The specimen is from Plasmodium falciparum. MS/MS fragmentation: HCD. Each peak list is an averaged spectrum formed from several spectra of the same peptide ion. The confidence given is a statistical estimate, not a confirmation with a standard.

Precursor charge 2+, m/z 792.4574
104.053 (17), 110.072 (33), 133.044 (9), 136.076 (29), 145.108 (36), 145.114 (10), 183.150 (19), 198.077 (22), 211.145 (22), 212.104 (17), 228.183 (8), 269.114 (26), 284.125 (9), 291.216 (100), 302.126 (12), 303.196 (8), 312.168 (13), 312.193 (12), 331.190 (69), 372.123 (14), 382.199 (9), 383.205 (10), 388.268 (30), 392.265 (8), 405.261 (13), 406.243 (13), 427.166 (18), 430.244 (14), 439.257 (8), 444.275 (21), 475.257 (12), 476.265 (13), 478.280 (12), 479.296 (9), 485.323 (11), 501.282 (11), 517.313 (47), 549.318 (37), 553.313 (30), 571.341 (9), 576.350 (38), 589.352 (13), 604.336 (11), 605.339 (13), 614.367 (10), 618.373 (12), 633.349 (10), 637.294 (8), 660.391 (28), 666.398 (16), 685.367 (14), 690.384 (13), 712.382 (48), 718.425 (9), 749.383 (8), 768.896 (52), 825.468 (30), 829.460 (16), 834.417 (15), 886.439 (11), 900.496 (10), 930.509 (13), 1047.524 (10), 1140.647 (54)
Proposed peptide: (+144.10)-WIPLTYIFDK(+144.10)
Certainty: 99%
PTMs: an iTRAQ 4-plex tag on the N-terminus and an iTRAQ 4-plex tag on K10
Monoisotopic mass: 1582.9003 Da
Share of listed intensity explained: 33%
Order taken from the database: P3-L4
Peak labels:
ion	m/z
immonium Y	136.076
cleaved tag	145.108
y1	291.216
a1	303.196
internal PLT	312.193
b1	331.190
y2	406.243
b2	444.275
internal PLTY	475.257
y3	553.313
y4	666.398
y5	829.460
y6	930.509
y8	1140.647